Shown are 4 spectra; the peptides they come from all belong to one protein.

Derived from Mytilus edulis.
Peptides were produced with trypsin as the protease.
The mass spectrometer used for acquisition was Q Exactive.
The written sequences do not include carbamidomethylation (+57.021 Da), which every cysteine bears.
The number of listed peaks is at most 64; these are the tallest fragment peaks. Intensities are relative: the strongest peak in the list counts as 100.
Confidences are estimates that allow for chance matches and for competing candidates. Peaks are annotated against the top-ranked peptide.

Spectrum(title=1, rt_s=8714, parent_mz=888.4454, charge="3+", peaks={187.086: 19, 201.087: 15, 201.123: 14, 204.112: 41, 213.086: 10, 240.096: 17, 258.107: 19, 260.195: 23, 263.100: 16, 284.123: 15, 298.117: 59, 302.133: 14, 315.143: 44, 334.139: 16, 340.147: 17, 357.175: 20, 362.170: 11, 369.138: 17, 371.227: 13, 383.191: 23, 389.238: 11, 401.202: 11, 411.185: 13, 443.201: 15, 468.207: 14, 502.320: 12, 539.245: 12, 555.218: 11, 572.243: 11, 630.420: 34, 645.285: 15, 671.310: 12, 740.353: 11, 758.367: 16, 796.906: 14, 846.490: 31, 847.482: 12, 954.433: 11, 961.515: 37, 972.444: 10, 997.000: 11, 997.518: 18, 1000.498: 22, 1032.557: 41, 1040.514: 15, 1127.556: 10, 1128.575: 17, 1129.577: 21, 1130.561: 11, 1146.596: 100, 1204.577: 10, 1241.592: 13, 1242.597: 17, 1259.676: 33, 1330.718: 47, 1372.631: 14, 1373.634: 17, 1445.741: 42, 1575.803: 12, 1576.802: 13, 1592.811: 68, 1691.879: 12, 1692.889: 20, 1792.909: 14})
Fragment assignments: 260.195: y2+ +LK | 389.238: y3+ +E | 502.320: y4+ +L | 630.420: y5+ +K | 846.490: y7+ +TD | 961.515: y8+ +D | 1032.557: y9+ +A | 1146.596: y10+ +N | 1259.676: y11+ +I | 1330.718: y12+ +A | 1445.741: y13+ +D | 1592.811: y14+ +F | 796.906: y14++ | 1691.879: y15+ +V | 1792.909: y16+ +T | 997.000: y18++ +AE | 315.143: b2+ +WQ | 443.201: b3+ +Q | 572.243: b4+ +E | 671.310: b5+ +V | 972.444: b8+ +AET | 371.227: y3-H2O+ | 1128.575: y10-H2O+ | 1129.577: y10-NH3+ | 298.117: b2-NH3+ | 555.218: b4-NH3+ | 954.433: b8-H2O+ | 201.087: AE internal | 201.123: TV internal | 240.096: QE-H2O internal | 258.107: QE internal | 263.100: FD internal | 284.123: AET-H2O internal | 302.133: AET internal | 334.139: FDA internal | 357.175: QEV internal | 362.170: VFD internal | 401.202: VAET internal | 1692.889: y15+ M+1
First choice: WQQEVAETVFDAINADTDKLELK
Chance of being right: 99%

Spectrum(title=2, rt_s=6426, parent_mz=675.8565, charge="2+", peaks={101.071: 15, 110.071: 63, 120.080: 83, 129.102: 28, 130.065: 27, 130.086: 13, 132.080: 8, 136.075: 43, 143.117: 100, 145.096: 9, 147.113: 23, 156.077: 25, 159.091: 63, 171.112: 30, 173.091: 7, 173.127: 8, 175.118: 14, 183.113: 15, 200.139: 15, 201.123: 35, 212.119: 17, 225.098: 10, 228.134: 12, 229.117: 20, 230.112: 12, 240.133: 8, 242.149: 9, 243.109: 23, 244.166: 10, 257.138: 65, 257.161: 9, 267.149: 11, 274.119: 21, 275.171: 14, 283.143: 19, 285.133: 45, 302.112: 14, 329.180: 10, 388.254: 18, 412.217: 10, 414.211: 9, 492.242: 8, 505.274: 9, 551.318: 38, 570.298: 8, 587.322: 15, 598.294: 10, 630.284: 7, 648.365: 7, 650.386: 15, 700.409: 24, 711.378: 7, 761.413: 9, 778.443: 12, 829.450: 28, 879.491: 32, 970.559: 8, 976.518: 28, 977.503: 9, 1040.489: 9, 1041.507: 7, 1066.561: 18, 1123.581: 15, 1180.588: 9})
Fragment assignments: 147.113: y1+ +K | 275.171: y2+ +Q | 388.254: y3+ +L | 551.318: y4+ +Y | 650.386: y5+ +V | 778.443: y6+ +Q | 879.491: y7+ +T | 1180.588: y9+ +DW | 171.112: b2+ +GI | 129.102: y1-H2O+ | 130.086: y1-NH3+ | 257.161: y2-H2O+ | 761.413: y6-NH3+ | 143.117: a2+ | 329.180: TQV internal | 492.242: TQVY internal | 101.071: Imm-Q | 136.075: Imm-Y | 159.091: Imm-W
First choice: GIDWTQVYLQK
Chance of being right: 99%

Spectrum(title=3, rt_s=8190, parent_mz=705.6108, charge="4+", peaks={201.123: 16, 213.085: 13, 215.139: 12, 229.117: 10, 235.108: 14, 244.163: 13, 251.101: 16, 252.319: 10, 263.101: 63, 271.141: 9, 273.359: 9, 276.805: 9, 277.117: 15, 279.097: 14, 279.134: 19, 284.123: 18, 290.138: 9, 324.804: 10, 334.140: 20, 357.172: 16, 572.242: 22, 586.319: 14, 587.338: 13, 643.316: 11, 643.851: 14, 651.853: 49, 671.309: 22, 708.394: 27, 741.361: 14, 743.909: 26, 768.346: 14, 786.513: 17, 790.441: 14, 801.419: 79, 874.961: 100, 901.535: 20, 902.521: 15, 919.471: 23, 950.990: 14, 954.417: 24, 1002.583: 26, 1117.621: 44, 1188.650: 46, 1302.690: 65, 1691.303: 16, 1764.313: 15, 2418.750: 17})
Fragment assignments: 786.513: y6+ | 901.535: y7+ +D | 1002.583: y8+ +T | 1117.621: y9+ +D | 1188.650: y10+ +A | 1302.690: y11+ +N | 651.853: y11++ | 708.394: y12++ +I | 743.909: y13++ +A | 801.419: y14++ +D | 874.961: y15++ +F | 572.242: b4+ | 671.309: b5+ +V | 586.319: y10-NH3++ | 954.417: b8-H2O+ | 643.316: a5+ | 201.123: TV internal | 229.117: EV internal | 235.108: FD-CO internal | 263.101: FD internal | 357.172: QEV internal
First choice: WQQEVAETVFDAINADTDKLELKR
Chance of being right: 99%

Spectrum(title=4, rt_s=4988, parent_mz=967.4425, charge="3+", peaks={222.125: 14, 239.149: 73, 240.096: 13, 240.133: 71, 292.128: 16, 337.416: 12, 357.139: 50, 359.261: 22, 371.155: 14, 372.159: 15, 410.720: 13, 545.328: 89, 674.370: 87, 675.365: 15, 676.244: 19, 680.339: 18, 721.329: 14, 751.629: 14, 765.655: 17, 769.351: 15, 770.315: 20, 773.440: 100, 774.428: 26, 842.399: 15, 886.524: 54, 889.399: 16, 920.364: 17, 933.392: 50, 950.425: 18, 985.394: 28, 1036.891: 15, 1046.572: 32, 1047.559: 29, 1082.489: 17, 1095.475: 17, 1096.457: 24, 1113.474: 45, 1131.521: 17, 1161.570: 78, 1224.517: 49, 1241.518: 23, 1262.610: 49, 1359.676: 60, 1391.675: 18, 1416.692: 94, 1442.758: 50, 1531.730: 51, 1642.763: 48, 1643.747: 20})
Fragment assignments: 359.261: y3+ +VLK | 545.328: y5+ +GE | 674.370: y6+ +E | 773.440: y7+ +V | 886.524: y8+ +I | 1046.572: y9+ +C | 1161.570: y10+ +D | 1262.610: y11+ +T | 1359.676: y12+ +P | 680.339: y12++ | 1416.692: y13+ +G | 1531.730: y14+ +D | 950.425: b9+ | 1113.474: b10+ +Y | 1642.763: y15-NH3+ | 239.149: b2-H2O+ | 240.133: b2-NH3+ | 769.351: b8-H2O+ | 933.392: b9-NH3+ | 1095.475: b10-H2O+ | 1096.457: b10-NH3+ | 1224.517: b11-NH3+ | 292.128: YQ internal | 357.139: PGSD internal | 371.155: DGPT internal
First choice: QKPGSDSSYYQQDGPTDCIVEGEVLK
Chance of being right: 99%

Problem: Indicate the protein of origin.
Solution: G protein-coupled receptor kinase (MEDL_19273, A0A8S3R882).

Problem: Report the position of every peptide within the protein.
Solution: GIDWTQVYLQK (182-192), WQQEVAETVFDAINADTDKLELK (244-266), WQQEVAETVFDAINADTDKLELKR (244-267), QKPGSDSSYYQQDGPTDCIVEGEVLK (269-294).

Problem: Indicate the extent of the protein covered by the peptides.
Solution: 61 of 430 residues, which is 14%.